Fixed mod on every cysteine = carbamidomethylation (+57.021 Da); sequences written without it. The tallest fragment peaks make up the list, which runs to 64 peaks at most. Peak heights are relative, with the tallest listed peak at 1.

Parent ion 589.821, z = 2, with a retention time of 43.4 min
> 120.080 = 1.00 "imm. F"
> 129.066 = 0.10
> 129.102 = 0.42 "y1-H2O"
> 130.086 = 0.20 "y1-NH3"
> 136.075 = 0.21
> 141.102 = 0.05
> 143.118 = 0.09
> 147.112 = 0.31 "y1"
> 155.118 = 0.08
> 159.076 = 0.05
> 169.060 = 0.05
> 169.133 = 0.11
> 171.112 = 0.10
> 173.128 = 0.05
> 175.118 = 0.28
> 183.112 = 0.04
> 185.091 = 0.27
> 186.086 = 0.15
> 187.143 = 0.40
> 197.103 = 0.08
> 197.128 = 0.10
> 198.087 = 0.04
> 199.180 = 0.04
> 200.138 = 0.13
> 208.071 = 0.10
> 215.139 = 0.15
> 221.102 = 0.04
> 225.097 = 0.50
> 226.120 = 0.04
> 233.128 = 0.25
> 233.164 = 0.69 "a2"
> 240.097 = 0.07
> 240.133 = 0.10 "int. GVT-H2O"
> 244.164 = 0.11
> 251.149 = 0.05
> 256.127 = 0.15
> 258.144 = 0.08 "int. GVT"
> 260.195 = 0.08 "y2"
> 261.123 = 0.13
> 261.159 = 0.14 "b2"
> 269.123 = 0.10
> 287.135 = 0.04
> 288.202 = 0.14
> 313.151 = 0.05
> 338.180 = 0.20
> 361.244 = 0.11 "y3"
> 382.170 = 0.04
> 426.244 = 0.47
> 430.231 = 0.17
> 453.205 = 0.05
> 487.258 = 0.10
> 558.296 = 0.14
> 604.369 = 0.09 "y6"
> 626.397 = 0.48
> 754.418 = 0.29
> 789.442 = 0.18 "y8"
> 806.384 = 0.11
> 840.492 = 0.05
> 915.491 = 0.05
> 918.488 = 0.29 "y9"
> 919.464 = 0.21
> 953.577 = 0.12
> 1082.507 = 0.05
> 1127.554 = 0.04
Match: FLEGQSGVTIK
ID confidence: very high
Alternatives: -
Calculated mass: 1177.6343 Da | Matched intensity: 35% | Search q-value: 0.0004 | Organism: Mus musculus | Observed mass: 1177.627 Da | Order not fixed by the main ion series: F1-L2, G4-Q5, S6-V8

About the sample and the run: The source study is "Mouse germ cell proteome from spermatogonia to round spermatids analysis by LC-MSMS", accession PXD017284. organism=Mus musculus. The digesting enzyme was trypsin. Measured on Q Exactive HF (HCD).